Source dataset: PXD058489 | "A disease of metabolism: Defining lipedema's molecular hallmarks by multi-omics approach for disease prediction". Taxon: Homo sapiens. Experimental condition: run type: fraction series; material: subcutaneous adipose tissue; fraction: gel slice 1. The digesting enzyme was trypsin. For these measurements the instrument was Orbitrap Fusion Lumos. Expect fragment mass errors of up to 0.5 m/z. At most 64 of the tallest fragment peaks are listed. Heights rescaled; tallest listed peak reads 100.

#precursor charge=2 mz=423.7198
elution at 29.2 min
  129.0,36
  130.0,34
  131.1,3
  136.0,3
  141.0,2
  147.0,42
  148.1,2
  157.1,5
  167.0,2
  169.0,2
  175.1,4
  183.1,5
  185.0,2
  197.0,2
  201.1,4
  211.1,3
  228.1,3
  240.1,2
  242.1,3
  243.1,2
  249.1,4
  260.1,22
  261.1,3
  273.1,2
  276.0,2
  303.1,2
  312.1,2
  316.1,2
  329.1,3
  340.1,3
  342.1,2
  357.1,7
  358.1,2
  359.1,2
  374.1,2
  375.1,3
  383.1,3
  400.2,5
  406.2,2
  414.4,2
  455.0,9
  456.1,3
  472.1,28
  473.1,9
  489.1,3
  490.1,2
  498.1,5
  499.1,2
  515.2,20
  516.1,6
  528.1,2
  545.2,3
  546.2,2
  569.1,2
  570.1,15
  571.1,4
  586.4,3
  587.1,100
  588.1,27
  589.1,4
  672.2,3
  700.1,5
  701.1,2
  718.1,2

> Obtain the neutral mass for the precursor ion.
845.425 Da, obtained as 2 × (m/z − 1.00728).

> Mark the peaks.
* 587.1 = b5
* 147.0 = y1
* 129.0 = a1
* 472.1 = b4
* 588.1 = b5 13C
* 260.1 = y2
* 570.1 = b5-NH3
* 455.0 = b4-NH3
* 700.1 = b6
* 571.1 = b5-NH3 13C
* 242.1 = y2-H2O
* 375.1 = y3
* 228.1 = b2
* 329.1 = a3
* 456.1 = b4-NH3 13C
* 211.1 = b2-NH3
* 340.1 = b3-NH3
* 569.1 = b5-H2O
* 701.1 = b6 13C

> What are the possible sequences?
RAEDDLK
Certainty: 99%
Next best: none close

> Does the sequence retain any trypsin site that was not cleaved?
1, namely after R1.